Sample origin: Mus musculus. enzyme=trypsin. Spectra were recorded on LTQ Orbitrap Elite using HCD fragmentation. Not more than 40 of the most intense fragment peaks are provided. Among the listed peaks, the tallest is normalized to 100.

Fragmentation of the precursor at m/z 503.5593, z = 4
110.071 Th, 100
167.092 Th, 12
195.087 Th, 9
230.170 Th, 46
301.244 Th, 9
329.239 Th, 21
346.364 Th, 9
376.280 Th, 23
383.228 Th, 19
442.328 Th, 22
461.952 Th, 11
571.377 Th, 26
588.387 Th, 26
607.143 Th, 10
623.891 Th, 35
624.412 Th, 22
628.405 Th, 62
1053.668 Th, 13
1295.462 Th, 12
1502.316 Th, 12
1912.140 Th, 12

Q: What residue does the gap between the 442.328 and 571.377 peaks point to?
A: Gap: 129.049 | Match: glutamate (E) | Residue mass: 129.043

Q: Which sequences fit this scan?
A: (+229.16)-VLEGHAEK(+229.16)EALK(+229.16) (prob. 99%)

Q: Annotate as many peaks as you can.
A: {"110.071": "imm. H", "167.092": "internal GH-CO", "195.087": "internal GH", "230.170": "whole tag", "301.244": "a1", "329.239": "b1", "376.280": "y1", "383.228": "b5^2", "442.328": "b2", "461.952": "y8^3", "571.377": "b3", "588.387": "y6^2", "623.891": "y7^2", "628.405": "b4"}